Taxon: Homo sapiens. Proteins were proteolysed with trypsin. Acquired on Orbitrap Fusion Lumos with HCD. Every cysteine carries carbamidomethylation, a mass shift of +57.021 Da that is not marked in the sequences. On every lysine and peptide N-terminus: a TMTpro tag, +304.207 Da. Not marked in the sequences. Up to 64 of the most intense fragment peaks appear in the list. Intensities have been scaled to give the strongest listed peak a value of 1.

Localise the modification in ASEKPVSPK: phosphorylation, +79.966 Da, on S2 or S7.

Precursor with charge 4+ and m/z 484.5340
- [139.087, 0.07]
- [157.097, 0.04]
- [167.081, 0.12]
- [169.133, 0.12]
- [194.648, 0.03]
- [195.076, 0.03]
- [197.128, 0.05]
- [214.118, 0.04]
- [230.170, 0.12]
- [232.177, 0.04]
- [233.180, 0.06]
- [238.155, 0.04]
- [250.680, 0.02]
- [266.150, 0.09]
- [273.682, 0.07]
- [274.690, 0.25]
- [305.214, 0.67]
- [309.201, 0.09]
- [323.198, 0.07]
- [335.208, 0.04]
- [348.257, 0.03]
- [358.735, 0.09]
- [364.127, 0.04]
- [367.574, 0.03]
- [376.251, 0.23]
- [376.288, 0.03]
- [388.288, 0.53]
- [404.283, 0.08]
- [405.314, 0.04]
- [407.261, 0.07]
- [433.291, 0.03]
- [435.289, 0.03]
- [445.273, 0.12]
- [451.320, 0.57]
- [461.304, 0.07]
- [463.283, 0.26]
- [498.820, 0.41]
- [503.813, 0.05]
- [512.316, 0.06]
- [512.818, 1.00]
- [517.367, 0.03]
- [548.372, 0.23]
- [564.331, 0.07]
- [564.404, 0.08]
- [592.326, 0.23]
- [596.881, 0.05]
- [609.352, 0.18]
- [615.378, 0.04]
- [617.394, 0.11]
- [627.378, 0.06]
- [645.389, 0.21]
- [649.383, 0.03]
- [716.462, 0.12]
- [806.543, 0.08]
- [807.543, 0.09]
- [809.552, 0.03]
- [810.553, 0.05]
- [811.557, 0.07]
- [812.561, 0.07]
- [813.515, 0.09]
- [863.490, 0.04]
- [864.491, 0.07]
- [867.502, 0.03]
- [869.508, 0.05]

Supporting ion data: b2 at 463.283 and b4^2 at 512.818. Fit: S7, not S2. With the modification at S7, the peptide reads ASEKPVS(ph)PK.

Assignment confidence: 99%
Annotation: b4^2 512.818, tag ion 305.214, y1 451.320, b2 463.283, y2^2 274.690, b3 592.326, b1 376.251, y2 548.372, b7-H3PO4^2 645.389, b2-H2O 445.273, y4-H3PO4 716.462, internal-PV-CO 169.133, y3-H3PO4 617.394, y3-H3PO4^2 309.201, y5-H3PO4 813.515, y4-H3PO4^2 358.735, y5-H3PO4^2 407.261, a3 564.331, b4-H2O^2 503.813, internal-PV 197.128, internal-PVS(ph) 364.127, a1 348.257, a2 435.289, internal-SEK 649.383